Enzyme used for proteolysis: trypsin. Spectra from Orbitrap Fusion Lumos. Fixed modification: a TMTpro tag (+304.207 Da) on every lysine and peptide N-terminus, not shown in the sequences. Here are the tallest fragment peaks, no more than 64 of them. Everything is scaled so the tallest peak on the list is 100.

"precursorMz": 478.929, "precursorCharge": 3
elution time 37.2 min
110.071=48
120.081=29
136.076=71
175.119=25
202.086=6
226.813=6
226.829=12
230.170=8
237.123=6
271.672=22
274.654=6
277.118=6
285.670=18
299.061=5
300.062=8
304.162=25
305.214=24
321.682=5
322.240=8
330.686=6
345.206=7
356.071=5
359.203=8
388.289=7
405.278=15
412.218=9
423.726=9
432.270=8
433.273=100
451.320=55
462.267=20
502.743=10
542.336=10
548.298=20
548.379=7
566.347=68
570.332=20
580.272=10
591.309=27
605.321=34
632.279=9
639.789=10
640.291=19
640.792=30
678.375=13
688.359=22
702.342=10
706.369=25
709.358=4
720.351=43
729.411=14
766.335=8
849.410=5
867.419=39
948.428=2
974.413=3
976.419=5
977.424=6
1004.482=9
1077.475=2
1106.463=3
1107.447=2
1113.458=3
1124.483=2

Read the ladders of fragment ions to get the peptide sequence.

The neutral mass calculated from the precursor m/z 478.929 and charge 3+ is 1433.765 Da.

y series read C-terminus first; origin at water plus a proton (19.018):
y1 451.320: +432.302 = K(+304.21)
y2 566.347: +115.027 = D
y3 729.411: +163.064 = Y
Remaining mass between the last y ion and MH+: 705.36 = a gap that this step does not resolve

Here is the b series, read from the N-terminus and starting from a proton (1.007):
b1 433.273: +432.266 = Q with the terminal +304.21
b2 548.298: +115.025 = D
b3 605.321: +57.023 = G
b4 706.369: +101.048 = T
Going from the last b ion to the whole peptide (MH+ minus water): 710.39 = a gap that this step does not resolve

Result: QDGTYDK, 1433.765 Da (calculated).

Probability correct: 99%
What each peak is: 451.320: y1 +K | 566.347: y2 +D | 729.411: y3 +Y | 433.273: b1 +Q | 548.298: b2 +D | 605.321: b3 +G | 706.369: b4 +T | 688.359: b4-18 | 405.278: a1 | 678.375: a4 | 136.076: Imm-Y | 305.214: cleaved tag
Probable second peptide in the scan: QHFEESSLR, 3+, precursor 479.59. Ions: 175.119: y1 | 462.267: y4 | 570.332: b2 | 591.309: y5 | 720.351: y6 | 867.419: y7 | 1004.482: y8